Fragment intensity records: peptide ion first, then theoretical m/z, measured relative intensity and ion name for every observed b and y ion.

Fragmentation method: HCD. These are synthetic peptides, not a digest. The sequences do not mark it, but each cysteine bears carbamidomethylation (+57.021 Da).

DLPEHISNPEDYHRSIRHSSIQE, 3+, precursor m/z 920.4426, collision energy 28
148.060	6	y1
229.118	7	b2
592.273	16	b5
705.357	14	b6
756.887	35	y12²⁺
814.400	15	y13²⁺
856.427	14	y7
927.448	33	y15²⁺
984.470	14	y16²⁺
1027.986	100	y17²⁺
1084.528	60	y18²⁺
1153.057	29	y19²⁺
1217.578	14	y20²⁺
1266.105	24	y21²⁺

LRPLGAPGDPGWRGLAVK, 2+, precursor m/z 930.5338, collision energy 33
147.113	4	y1
246.181	1	y2
270.192	9	b2
317.218	1	y3
487.324	2	y5
608.388	2	b6
687.375	1	b13²⁺
795.941	3	y16²⁺
807.947	2	b16²⁺
877.489	100	b9
983.578	93	y9
1252.680	4	y12
1380.738	2	y14
1590.875	7	y16

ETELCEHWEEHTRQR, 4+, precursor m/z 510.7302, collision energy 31
175.119	9	y1
231.098	7	b2
349.196	11	y5²⁺
413.718	12	y6²⁺
426.874	21	y9³⁺
469.889	8	y10³⁺
478.239	20	y7²⁺
523.232	100	y11³⁺
560.927	62	y12³⁺
571.279	44	y8²⁺
603.941	15	y13³⁺
637.624	3	y14³⁺
639.808	35	y9²⁺
704.329	23	y10²⁺
784.345	24	y11²⁺
840.887	4	y12²⁺

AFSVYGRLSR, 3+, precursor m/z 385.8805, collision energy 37
175.119	59	y1
219.113	17	b2
262.151	10	y2
294.682	10	y5²⁺
375.235	16	y3
376.214	32	y6²⁺
425.748	21	y7²⁺
469.264	100	y8²⁺
542.799	13	y9²⁺
588.358	5	y5
751.421	11	y6

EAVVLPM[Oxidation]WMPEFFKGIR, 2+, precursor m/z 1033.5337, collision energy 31
175.119	9	y1
201.087	24	b2
300.155	92	b3
345.224	5	y3
399.224	77	b4
473.319	5	y4
512.308	20	b5
620.388	3	y5
729.357	9	y11²⁺
767.456	3	y6
777.883	100	y12²⁺
834.425	36	y13²⁺
889.936	9	b15²⁺
993.552	77	y8
1073.516	4	b9
1124.592	11	y9
1310.671	11	y10
1457.707	3	y11
1554.760	69	y12
1667.844	3	y13

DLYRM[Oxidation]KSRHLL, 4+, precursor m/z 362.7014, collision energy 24
132.102	14	y1
229.118	5	b2
245.186	2	y2
352.875	11	y8³⁺
401.873	3	b9³⁺
407.229	100	y9³⁺
439.568	8	b10³⁺
444.924	21	y10³⁺
610.340	3	y9²⁺

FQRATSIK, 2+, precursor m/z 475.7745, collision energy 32
147.113	100	y1
252.140	2	b4²⁺
260.197	10	y2
276.134	6	b2
346.180	5	b6²⁺
347.229	5	y3
432.235	6	b3
503.272	3	b4
519.314	2	y5
604.320	10	b5
675.415	6	y6
691.352	75	b6
803.473	6	y7
804.436	45	b7

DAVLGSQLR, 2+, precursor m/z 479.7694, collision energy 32
175.119	14	y1
187.071	51	b2
286.140	46	b3
288.203	4	y2
337.203	4	y6²⁺
386.737	1	y7²⁺
399.224	3	b4
416.262	2	y3
503.294	10	y4
560.315	100	y5
673.399	94	y6
772.468	12	y7

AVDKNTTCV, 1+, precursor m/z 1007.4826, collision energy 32
171.113	18	b2
278.117	24	y2
286.140	16	b3
379.165	13	y3
414.235	28	b4
528.278	100	b5
629.325	64	b6
722.350	32	y6
730.373	38	b7
837.377	34	y7
890.404	26	b8

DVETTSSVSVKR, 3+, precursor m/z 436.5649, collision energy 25
175.119	4	y1
215.103	31	b2
245.161	1	y4²⁺
294.695	1	y5²⁺
303.214	3	y2
338.211	4	y6²⁺
344.145	4	b3
381.727	13	y7²⁺
402.282	2	y3
432.251	26	y8²⁺
445.193	1	b4
482.775	43	y9²⁺
489.314	16	y4
547.296	100	y10²⁺
588.383	8	y5
596.830	1	y11²⁺
675.415	10	y6
762.447	14	y7
863.495	9	y8
964.542	1	y9